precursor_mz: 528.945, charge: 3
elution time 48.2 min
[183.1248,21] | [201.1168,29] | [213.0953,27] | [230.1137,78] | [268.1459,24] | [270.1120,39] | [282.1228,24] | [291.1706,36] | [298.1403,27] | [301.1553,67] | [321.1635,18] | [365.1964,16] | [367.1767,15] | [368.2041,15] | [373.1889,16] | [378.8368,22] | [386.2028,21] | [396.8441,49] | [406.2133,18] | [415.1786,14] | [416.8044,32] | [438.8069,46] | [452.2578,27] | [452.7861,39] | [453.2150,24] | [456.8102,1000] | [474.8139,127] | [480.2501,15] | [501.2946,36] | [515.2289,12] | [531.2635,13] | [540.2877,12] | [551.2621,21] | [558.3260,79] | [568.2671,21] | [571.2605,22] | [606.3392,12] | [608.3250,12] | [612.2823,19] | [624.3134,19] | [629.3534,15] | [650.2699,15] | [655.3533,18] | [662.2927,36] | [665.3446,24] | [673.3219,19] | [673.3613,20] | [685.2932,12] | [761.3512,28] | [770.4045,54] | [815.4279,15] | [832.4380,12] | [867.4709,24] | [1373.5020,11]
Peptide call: TQAVTSNIPDGPLSGK
Conf.: 0.90
Molecular formula: C67H113N19O25
Share of listed intensity explained: 16%
Bond coverage: 7 of 15
Species: Corynebacterium glutamicum
Order not fixed by the main ion series: T1-Q2, V4-I8, P12-L13, S14-K16
Labelled peaks:
[183.1248,21] <none> | [201.1168,29] <none> | [213.0953,27] <none> | [230.1137,78] <b2> | [268.1459,24] <none> | [270.1120,39] <none> | [282.1228,24] <none> | [291.1706,36] <y3> | [298.1403,27] <none> | [301.1553,67] <b3> | [321.1635,18] <none> | [365.1964,16] <none> | [367.1767,15] <none> | [368.2041,15] <none> | [373.1889,16] <none> | [378.8368,22] <none> | [386.2028,21] <none> | [396.8441,49] <none> | [406.2133,18] <none> | [415.1786,14] <none> | [416.8044,32] <none> | [438.8069,46] <none> | [452.2578,27] <none> | [452.7861,39] <none> | [453.2150,24] <none> | [456.8102,1000] <none> | [474.8139,127] <none> | [480.2501,15] <none> | [501.2946,36] <y5> | [515.2289,12] <none> | [531.2635,13] <none> | [540.2877,12] <none> | [551.2621,21] <none> | [558.3260,79] <y6> | [568.2671,21] <none> | [571.2605,22] <none> | [606.3392,12] <none> | [608.3250,12] <none> | [612.2823,19] <none> | [624.3134,19] <none> | [629.3534,15] <none> | [650.2699,15] <none> | [655.3533,18] <y7-H2O> | [662.2927,36] <none> | [665.3446,24] <none> | [673.3219,19] <none> | [673.3613,20] <y7> | [685.2932,12] <none> | [761.3512,28] <none> | [770.4045,54] <y8> | [815.4279,15] <b8> | [832.4380,12] <none> | [867.4709,24] <none> | [1373.5020,11] <none>

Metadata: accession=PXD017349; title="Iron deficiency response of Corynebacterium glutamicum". The sample was prepared from Corynebacterium glutamicum ATCC 13032. Sample details: strain: ATCC 13032; genotype: wild type; material: cells; medium: glucose minimal medium; time: late exponential phase; treatment: regular iron; dose: 36 µM iron. The digest was prepared with trypsin. Source instrument: TripleTOF 6600.